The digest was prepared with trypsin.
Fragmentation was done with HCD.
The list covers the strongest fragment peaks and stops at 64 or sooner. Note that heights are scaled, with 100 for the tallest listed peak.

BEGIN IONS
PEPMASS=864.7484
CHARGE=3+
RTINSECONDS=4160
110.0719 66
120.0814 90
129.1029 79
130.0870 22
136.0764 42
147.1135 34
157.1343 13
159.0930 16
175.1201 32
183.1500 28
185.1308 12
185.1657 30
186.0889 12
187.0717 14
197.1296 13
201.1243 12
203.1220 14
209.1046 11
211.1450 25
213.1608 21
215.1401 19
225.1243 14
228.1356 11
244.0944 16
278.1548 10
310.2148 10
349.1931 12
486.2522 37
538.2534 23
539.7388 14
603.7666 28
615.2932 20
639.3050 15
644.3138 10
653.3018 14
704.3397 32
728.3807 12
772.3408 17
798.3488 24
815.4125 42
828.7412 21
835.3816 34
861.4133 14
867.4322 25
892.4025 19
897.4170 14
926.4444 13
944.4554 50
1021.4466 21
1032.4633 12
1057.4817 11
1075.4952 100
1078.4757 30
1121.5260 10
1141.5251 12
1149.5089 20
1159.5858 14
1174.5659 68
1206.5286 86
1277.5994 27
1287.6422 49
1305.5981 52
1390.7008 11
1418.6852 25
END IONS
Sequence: ERDGFVMGEGAGVLVMESLEHAMK, probability 0.99
Formula: C110H178N30O36S3
Backbone bonds with an ion: 18 of 23
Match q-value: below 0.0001
Order not fixed by the main ion series: E1-V6
Assigned peaks: 110.0719 -> imm. H; 120.0814 -> imm. F; 129.1029 -> y1-H2O+; 130.0870 -> y1-NH3+; 147.1135 -> y1+; 185.1657 -> internal-VL-CO; 186.0889 -> internal-GAG; 187.0717 -> internal-GE; 201.1243 -> internal-SL; 209.1046 -> internal-HA; 213.1608 -> internal-VL; 228.1356 -> internal-AGV; 244.0944 -> internal-GEG; 278.1548 -> y2+; 349.1931 -> y3+; 486.2522 -> y4+; 538.2534 -> y9++; 539.7388 -> b10++; 603.7666 -> b12++; 615.2932 -> y5+; 653.3018 -> b13++; 704.3397 -> b6+; 728.3807 -> y6+; 815.4125 -> y7+; 835.3816 -> b7+; 892.4025 -> b8+; 926.4444 -> y8-H2O+; 944.4554 -> y8+; 1021.4466 -> b9+; 1057.4817 -> y9-H2O+; 1075.4952 -> y9+; 1078.4757 -> b10+; 1149.5089 -> b11+; 1174.5659 -> y10+; 1206.5286 -> b12+; 1277.5994 -> a13+; 1287.6422 -> y11+; 1305.5981 -> b13+; 1418.6852 -> b14+